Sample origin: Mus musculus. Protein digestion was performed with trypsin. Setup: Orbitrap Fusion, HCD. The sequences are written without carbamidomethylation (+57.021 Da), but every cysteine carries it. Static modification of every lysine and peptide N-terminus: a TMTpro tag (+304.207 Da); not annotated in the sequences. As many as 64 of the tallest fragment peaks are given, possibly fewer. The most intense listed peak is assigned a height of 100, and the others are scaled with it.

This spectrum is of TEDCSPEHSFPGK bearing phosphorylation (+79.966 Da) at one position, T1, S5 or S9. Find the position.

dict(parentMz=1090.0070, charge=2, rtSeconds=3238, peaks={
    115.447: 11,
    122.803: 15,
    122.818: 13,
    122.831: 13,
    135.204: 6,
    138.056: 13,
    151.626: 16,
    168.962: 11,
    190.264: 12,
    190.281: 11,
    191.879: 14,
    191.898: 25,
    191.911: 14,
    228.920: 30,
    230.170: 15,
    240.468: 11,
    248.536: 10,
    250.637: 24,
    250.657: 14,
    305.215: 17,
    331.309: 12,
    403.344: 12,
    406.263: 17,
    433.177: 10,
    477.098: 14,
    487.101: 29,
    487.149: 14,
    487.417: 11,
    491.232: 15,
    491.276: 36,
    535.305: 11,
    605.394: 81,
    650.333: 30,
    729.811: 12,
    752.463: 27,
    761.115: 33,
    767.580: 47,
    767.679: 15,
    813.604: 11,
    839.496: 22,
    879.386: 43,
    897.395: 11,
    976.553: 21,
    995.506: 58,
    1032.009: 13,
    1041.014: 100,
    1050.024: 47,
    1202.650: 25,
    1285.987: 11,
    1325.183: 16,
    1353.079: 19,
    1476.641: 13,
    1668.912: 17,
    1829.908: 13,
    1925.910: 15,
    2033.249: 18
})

A fit to b1 at 406.263, b2 at 535.305 and b3 at 650.333 is obtained with S5 and not with T1. Modification at S5 explains y5 at 839.496, y6 at 976.553 and y8 at 1202.650; modification at S9 does not. The modification is on S5: TEDCS[Phospho]PEHSFPGK.

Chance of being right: 99%
Ion assignments:
m/z 605.39: y3 +PGK
m/z 752.46: y4 +F
m/z 839.50: y5 +S
m/z 976.55: y6 +H
m/z 1202.65: y8 +PE
m/z 406.26: b1 +T
m/z 535.31: b2 +E
m/z 650.33: b3 +D
m/z 879.39: b5-H3PO4
m/z 1476.64: b10-H3PO4
m/z 1041.01: p-H3PO4++
m/z 305.22: whole tag